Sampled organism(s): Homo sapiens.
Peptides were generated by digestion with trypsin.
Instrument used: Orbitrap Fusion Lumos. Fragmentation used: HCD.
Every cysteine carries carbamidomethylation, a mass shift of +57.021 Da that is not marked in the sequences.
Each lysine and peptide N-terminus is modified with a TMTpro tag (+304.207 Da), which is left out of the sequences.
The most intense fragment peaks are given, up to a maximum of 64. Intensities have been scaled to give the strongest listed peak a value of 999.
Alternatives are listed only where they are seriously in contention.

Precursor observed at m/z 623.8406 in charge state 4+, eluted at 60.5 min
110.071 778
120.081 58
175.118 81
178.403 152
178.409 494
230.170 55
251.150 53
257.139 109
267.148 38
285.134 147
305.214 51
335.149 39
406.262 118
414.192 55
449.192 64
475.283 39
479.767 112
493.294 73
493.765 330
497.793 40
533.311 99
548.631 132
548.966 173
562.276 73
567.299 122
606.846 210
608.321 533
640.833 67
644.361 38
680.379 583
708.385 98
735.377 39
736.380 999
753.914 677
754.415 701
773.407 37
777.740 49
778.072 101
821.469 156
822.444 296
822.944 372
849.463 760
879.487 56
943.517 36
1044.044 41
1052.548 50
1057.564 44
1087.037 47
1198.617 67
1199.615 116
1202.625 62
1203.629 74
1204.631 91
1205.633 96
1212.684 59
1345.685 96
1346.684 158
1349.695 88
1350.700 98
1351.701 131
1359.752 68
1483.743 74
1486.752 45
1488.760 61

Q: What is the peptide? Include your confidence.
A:
  TSDQIHFFFAKLNCR, probability 0.99

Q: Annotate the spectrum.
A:
110.071  Imm-H
120.081  Imm-F
175.118  y1+
251.150  internal IH
257.139  internal HF-CO
285.134  internal HF
305.214  tag ion
335.149  y2+
406.262  b1+
449.192  y3+
475.283  b2-H2O+
493.294  b2+
493.765  b6++
497.793  y5++
533.311  y6++
548.631  y10+++
548.966  y10+++ 13C
562.276  y4+
567.299  b7++
606.846  y7++
608.321  b3+
640.833  b8++
644.361  b11+++
680.379  y8++
708.385  a4+
736.380  b4+
753.914  y9++
754.415  y9++ 13C
773.407  b14+++
821.469  a5+
822.444  y10++
822.944  y10++ 13C
849.463  b5+
1044.044  y14++
1212.684  y7+
1359.752  y8+

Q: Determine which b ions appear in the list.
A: b1, b2, b3, b4, b5, b6, b7, b8, b11 and b14.

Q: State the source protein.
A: Antithrombin-III (SERPINC1, P01008), residues 147 to 161 (not unique: other genes encoding it, 1).

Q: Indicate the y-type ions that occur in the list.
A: y1, y2, y3, y4, y5, y6, y7, y8, y9, y10 and y14.